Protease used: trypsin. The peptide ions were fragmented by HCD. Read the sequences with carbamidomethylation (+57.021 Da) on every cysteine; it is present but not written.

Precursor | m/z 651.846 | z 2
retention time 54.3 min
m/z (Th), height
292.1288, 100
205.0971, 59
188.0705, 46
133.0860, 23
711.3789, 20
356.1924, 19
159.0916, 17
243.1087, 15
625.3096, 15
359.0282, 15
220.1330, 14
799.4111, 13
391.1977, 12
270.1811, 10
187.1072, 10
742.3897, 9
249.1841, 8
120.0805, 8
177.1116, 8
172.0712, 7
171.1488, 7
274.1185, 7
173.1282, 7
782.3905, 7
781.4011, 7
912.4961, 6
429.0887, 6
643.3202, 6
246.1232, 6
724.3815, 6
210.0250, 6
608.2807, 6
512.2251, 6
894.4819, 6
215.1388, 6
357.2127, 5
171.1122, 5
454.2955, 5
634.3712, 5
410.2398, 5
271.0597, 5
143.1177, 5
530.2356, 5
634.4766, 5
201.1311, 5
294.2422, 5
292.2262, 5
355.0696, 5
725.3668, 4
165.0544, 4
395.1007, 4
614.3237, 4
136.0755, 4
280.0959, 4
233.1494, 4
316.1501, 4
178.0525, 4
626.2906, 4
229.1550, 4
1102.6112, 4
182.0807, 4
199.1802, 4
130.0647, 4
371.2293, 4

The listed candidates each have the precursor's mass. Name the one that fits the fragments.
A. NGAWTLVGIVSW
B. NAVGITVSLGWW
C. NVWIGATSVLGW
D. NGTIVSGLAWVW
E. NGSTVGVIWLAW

Option: A; peptide: NGAWTLVGIVSW.

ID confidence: 99%
Fragment matches: 205.0971 = y1, 292.1288 = y2, 391.1977 = y3, 172.0712 = b2, 243.1087 = b3, 530.2356 = b5, 643.3202 = b6, 742.3897 = b7, 799.4111 = b8, 912.4961 = b9, 274.1185 = y2-18, 512.2251 = b5-18, 625.3096 = b6-18, 626.2906 = b6-17, 724.3815 = b7-18, 725.3668 = b7-17, 781.4011 = b8-18, 782.3905 = b8-17, 894.4819 = b9-18, 143.1177 = internal GI-28, 171.1122 = internal GI, 187.1072 = internal VS, 215.1388 = internal TL, 270.1811 = internal LVG, 357.2127 = internal GIVS, 371.2293 = internal TLVG, 159.0916 = Imm-W